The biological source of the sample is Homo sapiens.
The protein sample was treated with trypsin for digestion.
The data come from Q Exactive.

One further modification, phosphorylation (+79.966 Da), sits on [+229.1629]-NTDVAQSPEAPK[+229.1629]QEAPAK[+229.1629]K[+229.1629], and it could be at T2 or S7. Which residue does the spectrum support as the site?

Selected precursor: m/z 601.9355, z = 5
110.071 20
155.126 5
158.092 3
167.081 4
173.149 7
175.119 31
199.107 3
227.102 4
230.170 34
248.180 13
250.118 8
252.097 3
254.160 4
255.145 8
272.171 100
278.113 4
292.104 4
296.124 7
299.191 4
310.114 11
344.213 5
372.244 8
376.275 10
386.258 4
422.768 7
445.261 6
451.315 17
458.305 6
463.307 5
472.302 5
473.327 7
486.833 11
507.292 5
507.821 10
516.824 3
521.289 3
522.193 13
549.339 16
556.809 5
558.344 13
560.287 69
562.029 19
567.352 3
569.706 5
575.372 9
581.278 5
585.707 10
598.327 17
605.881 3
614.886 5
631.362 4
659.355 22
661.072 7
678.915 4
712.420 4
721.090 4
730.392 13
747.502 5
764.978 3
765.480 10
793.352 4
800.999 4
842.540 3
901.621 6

Judged by b3 at 560.287, b4 at 659.355 and b5 at 730.392, the fit is to S7 and not to T2. site: S7 | peptide: [+229.1629]-NTDVAQS[+79.9663]PEAPK[+229.1629]QEAPAK[+229.1629]K[+229.1629].

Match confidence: 99%
Fragment ions: 230.170: cleaved tag, 344.213: b1, 376.275: y1, 445.261: b2, 451.315: y4 2+, 486.833: y5 2+, 560.287: b3, 562.029: y9 3+, 585.707: y10 3+, 598.327: precursor-H2O 5+, 631.362: a4, 659.355: b4, 661.072: y12 3+, 712.420: int PK[+229.1629]QE, 730.392: b5, 842.540: y9 2+, 901.621: y4